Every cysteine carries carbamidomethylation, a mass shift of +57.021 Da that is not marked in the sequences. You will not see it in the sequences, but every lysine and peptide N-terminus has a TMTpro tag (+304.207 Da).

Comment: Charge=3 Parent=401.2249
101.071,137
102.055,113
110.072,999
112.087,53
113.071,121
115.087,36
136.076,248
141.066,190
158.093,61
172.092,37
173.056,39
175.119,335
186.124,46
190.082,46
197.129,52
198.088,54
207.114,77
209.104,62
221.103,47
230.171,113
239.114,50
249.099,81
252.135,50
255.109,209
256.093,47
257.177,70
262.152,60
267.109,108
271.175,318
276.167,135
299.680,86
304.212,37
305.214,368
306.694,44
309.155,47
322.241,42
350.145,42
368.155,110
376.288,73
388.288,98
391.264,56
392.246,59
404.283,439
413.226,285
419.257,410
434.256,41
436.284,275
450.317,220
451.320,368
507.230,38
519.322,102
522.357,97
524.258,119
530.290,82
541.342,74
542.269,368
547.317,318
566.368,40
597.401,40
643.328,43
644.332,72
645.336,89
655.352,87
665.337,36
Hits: {"NQIEHTR": "low, 50%", "NQLEHTR": "low, 50%"}
The I/L forms fit the peaks equally well.
Observed mass: 1200.653 Da
Annotated peaks (best match): 175.119 = y1, 276.167 = y2, 413.226 = y3, 207.114 = y3^2, 542.269 = y4, 655.352 = y5, 419.257 = b1, 547.317 = b2, 158.093 = y1-NH3, 524.258 = y4-H2O, 530.290 = b2-NH3, 391.264 = a1, 519.322 = a2, 350.145 = int. EHT-H2O, 368.155 = int. EHT, 101.071 = immonium Q, 102.055 = immonium E, 110.072 = immonium H, 112.087 = immonium R-NH3, 305.214 = whole tag

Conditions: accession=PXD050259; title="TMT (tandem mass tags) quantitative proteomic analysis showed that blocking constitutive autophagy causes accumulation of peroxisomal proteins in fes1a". The biological material was derived from Arabidopsis thaliana. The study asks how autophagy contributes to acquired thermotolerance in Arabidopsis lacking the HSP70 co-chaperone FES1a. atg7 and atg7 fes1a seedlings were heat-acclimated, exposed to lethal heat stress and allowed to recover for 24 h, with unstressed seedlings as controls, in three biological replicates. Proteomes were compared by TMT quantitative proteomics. The sample: material: seedlings; medium: MS solid medium. Proteolysis was carried out with trypsin. The fragmentation method was HCD, and the measurements were made on Q Exactive HF.